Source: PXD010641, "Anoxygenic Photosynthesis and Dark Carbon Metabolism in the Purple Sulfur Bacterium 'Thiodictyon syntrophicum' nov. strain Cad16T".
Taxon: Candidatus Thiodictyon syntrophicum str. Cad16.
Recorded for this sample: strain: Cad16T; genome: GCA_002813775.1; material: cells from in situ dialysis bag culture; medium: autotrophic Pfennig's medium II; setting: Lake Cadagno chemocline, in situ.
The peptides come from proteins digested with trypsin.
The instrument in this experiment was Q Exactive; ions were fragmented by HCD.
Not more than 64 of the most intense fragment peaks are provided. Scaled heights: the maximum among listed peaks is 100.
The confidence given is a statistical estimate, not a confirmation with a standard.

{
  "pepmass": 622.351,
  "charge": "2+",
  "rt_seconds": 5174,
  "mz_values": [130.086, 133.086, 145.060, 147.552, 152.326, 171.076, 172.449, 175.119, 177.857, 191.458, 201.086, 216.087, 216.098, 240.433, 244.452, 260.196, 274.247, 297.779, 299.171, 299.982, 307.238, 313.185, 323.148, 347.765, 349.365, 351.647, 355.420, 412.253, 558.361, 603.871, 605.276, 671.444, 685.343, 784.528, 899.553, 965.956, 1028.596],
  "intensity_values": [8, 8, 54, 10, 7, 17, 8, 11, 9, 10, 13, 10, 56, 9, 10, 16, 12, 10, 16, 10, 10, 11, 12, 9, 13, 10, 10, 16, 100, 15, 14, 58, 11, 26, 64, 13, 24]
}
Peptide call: SGAEDLIAQVLK
Probability correct: 0.99
Modifications: none
Share of listed intensity explained: 64%
Cleavages seen: 7 of 11
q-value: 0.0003
Source protein: Type VI secretion system-associated protein (THSYN_32545, A0A2K8UJA2)
Location: 139-150
Species: Candidatus Thiodictyon
Neutral mass: 1242.687 Da
Residues the ladder does not order: S1-G2, A8-V10, L11-K12
Matched peaks: y1-NH3 130.09 | b2 145.06 | internal AE 201.09 | b3 216.10 | y2 260.20 | internal AQV 299.17 | internal IAQ 313.19 | internal IAQV 412.25 | y5 558.36 | y6 671.44 | y7 784.53 | y8 899.55 | y9 1028.60